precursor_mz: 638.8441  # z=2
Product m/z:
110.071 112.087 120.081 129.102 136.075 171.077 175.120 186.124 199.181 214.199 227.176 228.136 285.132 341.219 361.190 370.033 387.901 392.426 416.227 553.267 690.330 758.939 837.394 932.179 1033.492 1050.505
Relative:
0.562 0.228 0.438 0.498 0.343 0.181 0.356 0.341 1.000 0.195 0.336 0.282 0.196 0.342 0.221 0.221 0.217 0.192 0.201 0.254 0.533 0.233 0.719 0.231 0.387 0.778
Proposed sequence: IINVFHQYSR
Assignment confidence: 0.99
Mods: none | Formula: C59H89N17O15 | Precursor mass error: +1.0 ppm | Backbone bonds with an ion: 6 of 9 | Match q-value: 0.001 | Neutral mass: 1275.674 Da | Termini: one end was not made by the enzyme
Ions assigned: 110.071 [imm. H], 112.087 [imm. R-NH3], 120.081 [imm. F], 136.075 [imm. Y], 175.120 [y1], 199.181 [a2], 227.176 [b2], 228.136 [int. IN], 285.132 [int. FH], 341.219 [b3], 553.267 [y4], 690.330 [y5], 837.394 [y6], 1033.492 [y8-NH3], 1050.505 [y8]

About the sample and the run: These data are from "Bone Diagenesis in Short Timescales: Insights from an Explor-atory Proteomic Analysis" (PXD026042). Organism of origin: Rattus rattus. Exploratory bottom-up proteomics of rat limb bones to see how post-mortem conditions affect bone protein decay over short forensic timescales. Whole carcasses and excised fleshed limbs were exposed on a plastic surface, and defleshed bones were buried in soil. Samples were retrieved at intervals over 28 weeks, with 0-week controls. Recorded for this sample: material: limb bone; extract: acid-insoluble guanidine hydrochloride extract. Peptides were generated by digestion with trypsin. Run on Q Exactive HF.